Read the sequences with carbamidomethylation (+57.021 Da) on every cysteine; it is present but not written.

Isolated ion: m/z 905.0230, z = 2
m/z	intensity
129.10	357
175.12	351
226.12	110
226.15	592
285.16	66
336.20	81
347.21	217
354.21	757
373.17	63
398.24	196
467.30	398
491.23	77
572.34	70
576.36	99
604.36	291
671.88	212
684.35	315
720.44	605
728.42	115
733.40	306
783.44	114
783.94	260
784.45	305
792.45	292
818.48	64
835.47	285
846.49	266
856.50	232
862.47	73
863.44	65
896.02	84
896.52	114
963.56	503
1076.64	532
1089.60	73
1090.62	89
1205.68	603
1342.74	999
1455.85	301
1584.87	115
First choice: PKQIHEIKDFLITAR
Match probability: 99%
Modifications: none; Formula: C83H137N23O22; Calculated mass: 1808.0309 Da; Precursor error: +0.3 ppm; Cleavages seen: 11 of 14; Protein: Large ribosomal subunit protein eL38 (NEMVEDRAFT_v1g226298, A7RKV4); Location: 2-16; Neutral mass: 1808.031 Da; Order not shown by the fragments: F10-I12, T13-A14
Peak labels: 175.12 (y1) | 347.21 (y3) | 720.44 (y6) | 835.47 (y7) | 963.56 (y8) | 1076.64 (y9) | 1205.68 (y10) | 1342.74 (y11) | 671.88 (y11(2+)) | 1455.85 (y12) | 728.42 (y12(2+)) | 792.45 (y13(2+)) | 856.50 (y14(2+)) | 226.15 (b2) | 354.21 (b3) | 467.30 (b4) | 604.36 (b5) | 733.40 (b6) | 846.49 (b7) | 1089.60 (b9) | 783.44 (y13-H2O(2+)) | 783.94 (y13-NH3(2+)) | 336.20 (b3-H2O) | 576.36 (a5) | 896.02 (precursor-H2O(2+)) | 896.52 (precursor-NH3(2+)) | 784.45 (y13-NH3(2+) iso1)

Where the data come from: Sample: Nematostella vectensis. The protease here was trypsin. Instrument: Q Exactive, HCD.